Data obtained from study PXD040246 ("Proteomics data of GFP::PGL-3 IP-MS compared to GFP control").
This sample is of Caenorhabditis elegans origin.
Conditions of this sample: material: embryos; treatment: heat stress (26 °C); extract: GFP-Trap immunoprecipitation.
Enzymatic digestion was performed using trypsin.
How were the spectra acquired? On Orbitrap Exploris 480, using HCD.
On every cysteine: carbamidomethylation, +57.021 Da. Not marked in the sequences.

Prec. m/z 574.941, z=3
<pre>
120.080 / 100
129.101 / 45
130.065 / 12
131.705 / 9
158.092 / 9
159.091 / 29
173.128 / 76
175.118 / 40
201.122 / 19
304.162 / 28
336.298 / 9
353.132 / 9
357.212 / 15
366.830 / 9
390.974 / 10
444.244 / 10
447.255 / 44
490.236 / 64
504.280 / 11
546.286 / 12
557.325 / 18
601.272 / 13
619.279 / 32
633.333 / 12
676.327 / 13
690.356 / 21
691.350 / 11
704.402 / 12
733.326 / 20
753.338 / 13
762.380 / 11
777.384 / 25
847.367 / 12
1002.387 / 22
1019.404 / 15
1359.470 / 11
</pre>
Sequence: SLKDLFGDNNEWER
Chance of being right: 0.99
Modifications: none
Monoisotopic mass: 1721.8009 Da
Share of listed intensity explained: 68%
Cleavages seen: 10 of 13
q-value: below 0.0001
Protein: HTH OST-type domain-containing protein (lotr-1, A5Z2T6)
Location: 826-839
Precursor neutral mass: 1721.801 Da
Stretches of unproven order: S1-L2, K3-D4, G7-D8
Labelled peaks: immonium F 120.080 | a2 173.128 | y3 490.236 | y1 175.118 | y4 619.279 | immonium W 159.091 | y2 304.162 | y8-NH3 1002.387 | y5 733.326 | b2 201.122 | b5 557.325 | y8 1019.404 | LKD internal 357.212 | y12-NH3²⁺ 753.338 | y4-H2O 601.272 | b6 704.402 | y6 847.367 | KDLF internal 504.280 | b4 444.244 | y1-NH3 158.092